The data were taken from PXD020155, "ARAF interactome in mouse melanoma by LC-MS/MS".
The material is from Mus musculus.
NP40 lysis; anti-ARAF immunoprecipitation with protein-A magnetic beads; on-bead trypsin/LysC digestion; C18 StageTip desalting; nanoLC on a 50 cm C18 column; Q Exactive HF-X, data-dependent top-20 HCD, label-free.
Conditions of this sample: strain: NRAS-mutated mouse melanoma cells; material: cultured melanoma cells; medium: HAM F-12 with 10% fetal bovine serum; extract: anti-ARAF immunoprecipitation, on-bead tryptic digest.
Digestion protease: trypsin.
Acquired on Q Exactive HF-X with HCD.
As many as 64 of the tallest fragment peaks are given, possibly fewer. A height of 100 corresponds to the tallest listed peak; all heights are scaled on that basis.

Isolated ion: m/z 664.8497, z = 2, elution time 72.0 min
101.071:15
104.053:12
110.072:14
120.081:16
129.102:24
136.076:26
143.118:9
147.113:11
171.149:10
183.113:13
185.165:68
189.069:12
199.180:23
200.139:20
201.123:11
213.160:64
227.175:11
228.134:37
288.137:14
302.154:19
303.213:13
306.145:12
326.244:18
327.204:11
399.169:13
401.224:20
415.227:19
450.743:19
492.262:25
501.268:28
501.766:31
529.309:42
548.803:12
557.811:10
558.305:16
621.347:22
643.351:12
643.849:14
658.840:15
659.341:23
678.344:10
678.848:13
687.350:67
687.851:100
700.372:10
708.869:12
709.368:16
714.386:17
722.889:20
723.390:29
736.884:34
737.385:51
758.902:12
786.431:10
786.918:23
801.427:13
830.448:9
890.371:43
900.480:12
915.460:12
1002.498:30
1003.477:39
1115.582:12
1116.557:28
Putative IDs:
* LVILSQDCFYK (probable, 90%)
Calculated monoisotopic mass: 1327.6846 Da; Mass error: +0.2 ppm; Source protein: Uridine-cytidine kinase 1 (Uck1, P52623); Species: Mus musculus; Stretches of unproven order: L1-V2, S5-Y10
Ion assignments:
101.071:15 = imm Q
104.053:12 = unassigned
110.072:14 = unassigned
120.081:16 = imm F
129.102:24 = y1-H2O
136.076:26 = imm Y
143.118:9 = unassigned
147.113:11 = y1
171.149:10 = unassigned
183.113:13 = unassigned
185.165:68 = a2
189.069:12 = unassigned
199.180:23 = unassigned
200.139:20 = unassigned
201.123:11 = unassigned
213.160:64 = b2
227.175:11 = unassigned
228.134:37 = unassigned
288.137:14 = unassigned
302.154:19 = unassigned
303.213:13 = unassigned
306.145:12 = unassigned
326.244:18 = b3
327.204:11 = unassigned
399.169:13 = unassigned
401.224:20 = unassigned
415.227:19 = unassigned
450.743:19 = unassigned
492.262:25 = unassigned
501.268:28 = unassigned
501.766:31 = unassigned
529.309:42 = unassigned
548.803:12 = unassigned
557.811:10 = unassigned
558.305:16 = unassigned
621.347:22 = unassigned
643.351:12 = unassigned
643.849:14 = unassigned
658.840:15 = unassigned
659.341:23 = unassigned
678.344:10 = unassigned
678.848:13 = unassigned
687.350:67 = unassigned
687.851:100 = unassigned
700.372:10 = unassigned
708.869:12 = unassigned
709.368:16 = unassigned
714.386:17 = unassigned
722.889:20 = unassigned
723.390:29 = unassigned
736.884:34 = unassigned
737.385:51 = unassigned
758.902:12 = unassigned
786.431:10 = unassigned
786.918:23 = unassigned
801.427:13 = unassigned
830.448:9 = unassigned
890.371:43 = y7
900.480:12 = unassigned
915.460:12 = unassigned
1002.498:30 = b9-NH3
1003.477:39 = unassigned
1115.582:12 = unassigned
1116.557:28 = unassigned
Apparently also in the isolation window: IRHVDAHATLSDGVVVQVMGLLSNSGQPERK, charge 5, m/z 663.56; its peaks: y2 303.213, y4 529.309, b5 621.347, y6 714.386, y7 801.427, b8 900.480, y8 915.460, y10 1115.582